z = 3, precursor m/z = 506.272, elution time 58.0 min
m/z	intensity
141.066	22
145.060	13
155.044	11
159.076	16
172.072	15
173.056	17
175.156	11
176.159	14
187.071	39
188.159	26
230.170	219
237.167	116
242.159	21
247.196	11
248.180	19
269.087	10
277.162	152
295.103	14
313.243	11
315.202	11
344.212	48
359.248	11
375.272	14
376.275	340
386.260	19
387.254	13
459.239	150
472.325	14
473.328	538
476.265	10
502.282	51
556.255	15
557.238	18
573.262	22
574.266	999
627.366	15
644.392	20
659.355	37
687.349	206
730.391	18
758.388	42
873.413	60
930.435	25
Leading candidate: (tmt)-NDDIADGNPK(tmt)
Match probability: 0.99
Modifications: a TMT 6/10/11-plex tag on the N-terminus and a TMT 6/10/11-plex tag on K10
Elemental formula: C58[13C]8H107N15[15N]2O23
Calculated monoisotopic mass: 1515.7935 Da
Intensity explained: 86%
Bonds covered: 9 of 9
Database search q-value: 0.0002
Protein match: Plectin (PLEC, Q15149)
Protein's organism: Homo sapiens
Measured neutral mass: 1515.794 Da
Stretches of unproven order: none
Peak identities: y(1) +K(tmt) at 376.275, y(2) +P at 473.328, y(2)++ at 237.167, y(4) +GN at 644.392, b(1) +(tmt)-N at 344.212, b(2) +D at 459.239, b(3) +D at 574.266, b(4) +I at 687.349, b(5) +A at 758.388, b(6) +D at 873.413, b(7) +G at 930.435, y(1)-NH3 at 359.248, y(4)-NH3 at 627.366, b(3)-H2O at 556.255, b(3)-NH3 at 557.238, a(4) at 659.355, a(5) at 730.391, internal DG-CO at 145.060, internal AD-CO at 159.076, internal GN at 172.072, internal DG at 173.056, internal AD at 187.071, tag ion at 230.170

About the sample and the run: The sample originates from Homo sapiens. The sample: strain: KKU-100; material: biliary tract cancer cells; extract: whole proteome. Digestion: trypsin. Note that the instrument was Q Exactive.